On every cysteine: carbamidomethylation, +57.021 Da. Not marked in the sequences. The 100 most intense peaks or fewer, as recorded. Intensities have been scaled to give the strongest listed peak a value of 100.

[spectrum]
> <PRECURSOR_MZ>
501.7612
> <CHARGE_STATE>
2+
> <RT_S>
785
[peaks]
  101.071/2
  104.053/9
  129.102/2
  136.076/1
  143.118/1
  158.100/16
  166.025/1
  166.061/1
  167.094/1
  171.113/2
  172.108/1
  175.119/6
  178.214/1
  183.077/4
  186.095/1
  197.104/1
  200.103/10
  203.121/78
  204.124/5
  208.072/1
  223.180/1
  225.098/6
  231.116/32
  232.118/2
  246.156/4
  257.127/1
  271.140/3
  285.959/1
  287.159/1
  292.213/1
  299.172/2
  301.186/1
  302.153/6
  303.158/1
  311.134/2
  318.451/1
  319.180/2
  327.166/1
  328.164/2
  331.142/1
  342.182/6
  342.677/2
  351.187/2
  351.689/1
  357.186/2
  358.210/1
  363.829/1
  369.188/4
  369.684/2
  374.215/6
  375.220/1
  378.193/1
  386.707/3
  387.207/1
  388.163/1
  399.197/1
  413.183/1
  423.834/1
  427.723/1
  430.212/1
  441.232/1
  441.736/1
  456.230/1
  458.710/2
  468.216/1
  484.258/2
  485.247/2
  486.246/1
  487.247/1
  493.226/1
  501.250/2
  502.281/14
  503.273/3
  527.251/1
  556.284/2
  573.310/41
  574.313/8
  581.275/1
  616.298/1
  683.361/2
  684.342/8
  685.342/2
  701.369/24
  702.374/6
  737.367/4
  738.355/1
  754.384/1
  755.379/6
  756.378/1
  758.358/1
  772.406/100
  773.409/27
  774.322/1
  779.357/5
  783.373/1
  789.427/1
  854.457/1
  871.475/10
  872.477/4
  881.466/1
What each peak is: 175.119: y1 +R, 246.156: y2 +A, 374.215: y3 +Q, 573.310: y5 +AQ, 287.159: y5^2+, 701.369: y6 +Q, 351.187: y6^2+, 772.406: y7 +A, 386.707: y7^2+, 871.475: y8 +V, 231.116: b2 +MV, 302.153: b3 +A, 430.212: b4 +Q, 357.186: y3-NH3, 485.247: y4-NH3, 556.284: y5-NH3, 684.342: y6-NH3, 342.677: y6-NH3^2+, 755.379: y7-NH3, 378.193: y7-NH3^2+, 427.723: y8-NH3^2+, 413.183: b4-NH3, 203.121: a2, 143.118: internal VA-CO, 171.113: internal VA, 172.108: internal AQ-CO, 200.103: internal AQ, 271.140: internal AQA, 299.172: internal VAQ, 328.164: internal QAQ, 399.197: internal AQAQ, 101.071: Imm-Q, 104.053: Imm-M, 204.124: a2 M+1, 232.118: b2 M+1, 303.158: b3 M+1, 351.689: y6^2+ M+1, 375.220: y3 M+1, 387.207: y7^2+ M+1, 486.246: y4-NH3 M+1, 574.313: y5 M+1, 685.342: y6-NH3 M+1, 702.374: y6 M+1, 756.378: y7-NH3 M+1, 773.409: y7 M+1, 872.477: y8 M+1
Putative peptide: MVAQAQQAR
How sure: secure
Alternatives: n/a
Molecular formula: C40H71N15O13S | Monoisotopic mass: 1001.5076 Da | Precursor mass error: +0.2 ppm | Backbone bonds with an ion: 7 of 8

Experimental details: Conditions of this sample: run type: standard. For these spectra the fragmentation method was HCD. Material: synthetic peptides.